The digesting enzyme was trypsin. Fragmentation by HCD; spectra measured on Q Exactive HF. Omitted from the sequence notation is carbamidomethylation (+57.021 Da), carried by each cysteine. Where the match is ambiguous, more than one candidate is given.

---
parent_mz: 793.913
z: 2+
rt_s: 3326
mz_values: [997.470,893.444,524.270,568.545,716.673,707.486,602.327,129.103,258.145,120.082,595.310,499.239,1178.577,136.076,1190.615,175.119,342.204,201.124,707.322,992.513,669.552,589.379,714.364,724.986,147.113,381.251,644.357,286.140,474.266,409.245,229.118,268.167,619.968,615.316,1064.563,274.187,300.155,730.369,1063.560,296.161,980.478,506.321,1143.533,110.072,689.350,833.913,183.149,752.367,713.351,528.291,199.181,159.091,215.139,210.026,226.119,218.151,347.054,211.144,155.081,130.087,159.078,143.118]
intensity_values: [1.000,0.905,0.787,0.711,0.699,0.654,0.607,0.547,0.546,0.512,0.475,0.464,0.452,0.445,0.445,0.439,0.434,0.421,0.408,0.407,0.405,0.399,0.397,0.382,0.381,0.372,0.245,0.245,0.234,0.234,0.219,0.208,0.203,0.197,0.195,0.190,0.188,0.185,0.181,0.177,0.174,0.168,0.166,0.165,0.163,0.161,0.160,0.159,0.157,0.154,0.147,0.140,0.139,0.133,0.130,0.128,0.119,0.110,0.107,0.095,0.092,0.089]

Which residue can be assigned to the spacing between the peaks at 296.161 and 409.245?
The difference is 113.084, which corresponds to leucine or isoleucine (L/I), residue mass 113.084.

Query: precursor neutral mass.
It is 1585.811 Da, since (m/z − 1.00728) × 2 gives that value.

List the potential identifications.
[-17.0265]-QAIIDAVYQGAGQAAK - 99%

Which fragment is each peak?
147.113: y1
218.151: y2
474.266: y5
602.327: y7
893.444: y9
992.513: y10
1063.560: y11
1178.577: y12
296.161: b3
409.245: b4
524.270: b5
595.310: b6
129.103: y1-18
130.087: y1-17
201.124: y2-17
713.351: y8-17
155.081: a2
268.167: a3
381.251: a4
286.140: int(DAV)
300.155: int(IDA)
342.204: int(IID)
136.076: Y immonium
1064.563: y11+i

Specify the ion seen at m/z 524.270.
The peak at m/z 524.270 is b5: the first 5 residues (QAIID), charge 1+.